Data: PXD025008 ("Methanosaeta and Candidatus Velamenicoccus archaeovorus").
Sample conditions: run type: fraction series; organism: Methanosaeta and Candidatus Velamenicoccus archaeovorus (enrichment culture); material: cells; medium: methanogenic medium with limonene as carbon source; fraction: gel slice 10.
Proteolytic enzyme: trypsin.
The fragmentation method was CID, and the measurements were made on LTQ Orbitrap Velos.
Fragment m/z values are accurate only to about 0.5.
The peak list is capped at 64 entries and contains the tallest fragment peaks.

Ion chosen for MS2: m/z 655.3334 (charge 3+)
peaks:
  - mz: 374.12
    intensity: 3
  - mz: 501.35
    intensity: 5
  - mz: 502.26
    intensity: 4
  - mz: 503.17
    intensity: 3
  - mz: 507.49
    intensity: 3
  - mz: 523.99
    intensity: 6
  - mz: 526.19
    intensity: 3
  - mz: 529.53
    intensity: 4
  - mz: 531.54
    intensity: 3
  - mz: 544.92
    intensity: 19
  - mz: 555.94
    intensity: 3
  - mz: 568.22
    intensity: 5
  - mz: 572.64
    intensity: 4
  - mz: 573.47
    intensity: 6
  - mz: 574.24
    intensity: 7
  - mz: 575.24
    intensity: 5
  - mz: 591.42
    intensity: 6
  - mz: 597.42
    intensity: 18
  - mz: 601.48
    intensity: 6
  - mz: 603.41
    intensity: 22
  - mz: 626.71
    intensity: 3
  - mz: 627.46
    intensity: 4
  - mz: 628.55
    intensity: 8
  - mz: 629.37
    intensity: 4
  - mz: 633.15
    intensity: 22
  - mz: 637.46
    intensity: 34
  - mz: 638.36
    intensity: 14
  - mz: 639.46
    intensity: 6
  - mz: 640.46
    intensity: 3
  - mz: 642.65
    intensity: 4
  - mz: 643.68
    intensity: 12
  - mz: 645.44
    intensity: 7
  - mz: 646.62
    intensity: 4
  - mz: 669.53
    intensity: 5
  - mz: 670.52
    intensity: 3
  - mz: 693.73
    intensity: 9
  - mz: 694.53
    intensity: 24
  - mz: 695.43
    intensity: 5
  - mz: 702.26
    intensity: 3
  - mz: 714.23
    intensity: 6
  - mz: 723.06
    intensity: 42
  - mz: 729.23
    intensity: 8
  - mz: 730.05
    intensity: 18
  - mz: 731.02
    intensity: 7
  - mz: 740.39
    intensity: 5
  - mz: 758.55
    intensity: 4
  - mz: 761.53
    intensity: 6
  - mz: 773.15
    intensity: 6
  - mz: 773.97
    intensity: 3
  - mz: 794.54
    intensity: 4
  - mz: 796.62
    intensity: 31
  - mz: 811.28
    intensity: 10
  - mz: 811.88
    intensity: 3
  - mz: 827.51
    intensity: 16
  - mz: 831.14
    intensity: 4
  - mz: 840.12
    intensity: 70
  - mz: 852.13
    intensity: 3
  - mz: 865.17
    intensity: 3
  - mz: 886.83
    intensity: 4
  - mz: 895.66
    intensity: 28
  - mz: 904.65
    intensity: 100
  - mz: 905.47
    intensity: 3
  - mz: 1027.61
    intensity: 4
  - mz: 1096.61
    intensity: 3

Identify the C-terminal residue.
Arginine (R).

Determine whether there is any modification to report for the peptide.
Negative.

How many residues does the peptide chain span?
Length: 18 residues.

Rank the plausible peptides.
{"GVESFQDISGSVIYHVAR": 0.99}

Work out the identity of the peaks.
645.44: y5
758.55: y6
501.35: y9 2+
544.92: y10 2+
601.48: y11 2+
723.06: y13 2+
796.62: y14 2+
840.12: y15 2+
904.65: y16 2+
603.41: y16 3+
895.66: b17 2+ or y16-H2O 2+
646.62: y5 isotope

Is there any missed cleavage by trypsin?
Missed cleavages: none.

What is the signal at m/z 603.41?
The annotation at m/z 603.41 is y16 3+, which stands for the last 16 residues (ESFQDISGSVIYHVAR), charge 3+.